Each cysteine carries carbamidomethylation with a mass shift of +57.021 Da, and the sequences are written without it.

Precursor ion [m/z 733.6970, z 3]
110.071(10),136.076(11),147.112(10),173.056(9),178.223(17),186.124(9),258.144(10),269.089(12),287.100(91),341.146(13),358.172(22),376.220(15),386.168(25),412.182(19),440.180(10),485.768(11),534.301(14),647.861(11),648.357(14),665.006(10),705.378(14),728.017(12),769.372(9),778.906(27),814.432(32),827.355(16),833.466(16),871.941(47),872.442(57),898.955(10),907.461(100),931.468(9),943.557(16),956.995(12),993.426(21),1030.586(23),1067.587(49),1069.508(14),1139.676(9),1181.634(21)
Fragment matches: 147.112 is y1 +K; 376.220 is y3 +TQ; 485.768 is y9^2+; 1067.587 is y10 +P; 534.301 is y10^2+; 1181.634 is y11 +N; 647.861 is y12^2+ +I; 705.378 is y13^2+ +D; 778.906 is y14^2+ +F; 814.432 is y15^2+ +A; 871.941 is y16^2+ +D; 907.461 is y17^2+ +A; 956.995 is y18^2+ +V; 173.056 is b2 +DG; 287.100 is b3 +N; 386.168 is b4 +V; 258.144 is y2-NH3; 898.955 is y17-NH3^2+; 269.089 is b3-H2O; 440.180 is b5-NH3; 358.172 is a4; 728.017 is prec-NH3^3+; 110.071 is imm(H); 872.442 is y16^2+ isotope
Proposed sequence: DGNVADAFDINPHSGSIITQK
Chance of being right: 99%
Modifications: none; Calculated monoisotopic mass: 2198.0604 Da; Error: +4.0 ppm; Explained intensity: 74%; Bonds covered: 13 of 20; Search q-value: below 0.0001; Observed mass: 2198.069 Da; Stretches of unproven order: D1-G2, H13-I18, T19-Q20

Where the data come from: Digestion enzyme: trypsin. The instrument was Orbitrap Fusion Lumos, and the fragmentation method was HCD.